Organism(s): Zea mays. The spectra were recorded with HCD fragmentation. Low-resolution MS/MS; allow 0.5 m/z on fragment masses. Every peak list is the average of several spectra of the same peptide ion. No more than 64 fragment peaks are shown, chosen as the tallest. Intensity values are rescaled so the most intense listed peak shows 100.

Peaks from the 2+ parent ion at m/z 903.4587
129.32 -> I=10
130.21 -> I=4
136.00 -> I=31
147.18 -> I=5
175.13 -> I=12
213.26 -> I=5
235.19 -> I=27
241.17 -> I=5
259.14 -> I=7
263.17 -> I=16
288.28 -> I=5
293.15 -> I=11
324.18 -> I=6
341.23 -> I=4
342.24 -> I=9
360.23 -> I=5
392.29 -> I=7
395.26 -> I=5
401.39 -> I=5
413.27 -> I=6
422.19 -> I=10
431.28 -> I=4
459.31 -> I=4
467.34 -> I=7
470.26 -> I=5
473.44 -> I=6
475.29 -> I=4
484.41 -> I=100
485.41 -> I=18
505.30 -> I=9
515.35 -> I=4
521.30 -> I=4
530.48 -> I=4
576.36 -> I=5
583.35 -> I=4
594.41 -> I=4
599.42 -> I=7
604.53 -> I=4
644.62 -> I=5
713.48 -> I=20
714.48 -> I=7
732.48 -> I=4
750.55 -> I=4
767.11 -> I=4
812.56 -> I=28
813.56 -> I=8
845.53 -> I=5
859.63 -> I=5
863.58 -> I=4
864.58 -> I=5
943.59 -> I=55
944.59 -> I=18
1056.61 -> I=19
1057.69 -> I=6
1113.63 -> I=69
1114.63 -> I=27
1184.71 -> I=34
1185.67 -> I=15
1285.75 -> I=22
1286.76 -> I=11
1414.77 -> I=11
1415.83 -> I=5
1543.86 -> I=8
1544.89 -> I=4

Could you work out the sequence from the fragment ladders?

The neutral mass calculated from the precursor m/z 903.4587 and charge 2+ is 1804.903 Da.

From the C-terminus, the y series, with water plus one proton (19.018) as its origin:
y1 175.13: +156.11 = R
y2 288.28: +113.15 = L/I
y4 484.41: +196.13 = a gap that fits P + V (order open)
y5 599.42: +115.01 = D
y6 713.48: +114.06 = N
y7 812.56: +99.08 = V
y8 943.59: +131.03 = M
y9 1056.61: +113.02 = L/I
y10 1113.63: +57.02 = G
y11 1184.71: +71.08 = A
y12 1285.75: +101.04 = T
y13 1414.77: +129.02 = E
y14 1543.86: +129.09 = E
Step from the final y ion to the whole peptide (MH+): 262.05 = a gap that fits D + F, or D + M(+15.99), or M + M, or V + Y (order open)

b-ion series, N-terminus onward, starting at 1.007 (a proton):
b2 263.17: +262.16 = a gap that fits D + F, or D + M(+15.99), or M + M, or V + Y (order open)
b3 392.29: +129.12 = E
b4 521.30: +129.01 = E
b ion 863.58: +342.28 = a gap that fits R + W (order open)

Sequence with mass gaps: <262.16>EETAGLMVND<196.13>LR. L stands for leucine or isoleucine, which have the same mass.

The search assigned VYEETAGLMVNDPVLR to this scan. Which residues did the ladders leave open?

The gap of 262.16 is VY, calculated 262.132.
The gap of 196.13 is PV, calculated 196.121.
Whole peptide: calculated 1804.903 Da, measured 1804.903.

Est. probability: 99%
Explained peaks:
136.00,immonium Y
175.13,y1
235.19,a2
263.17,b2
288.28,y2
392.29,b3
467.34,y4-NH3
484.41,y4
485.41,y4 isotope
521.30,b4
594.41,a5
599.42,y5
713.48,y6
714.48,y6 isotope
732.48,b7-H2O
812.56,y7
813.56,y7 isotope
845.53,b8-H2O
863.58,b8
943.59,y8
944.59,y8 isotope
1056.61,y9
1057.69,y9 isotope
1113.63,y10
1114.63,y10 isotope
1184.71,y11
1185.67,y11 isotope
1285.75,y12
1286.76,y12 isotope
1414.77,y13
1415.83,y13 isotope
1543.86,y14
1544.89,y14 isotope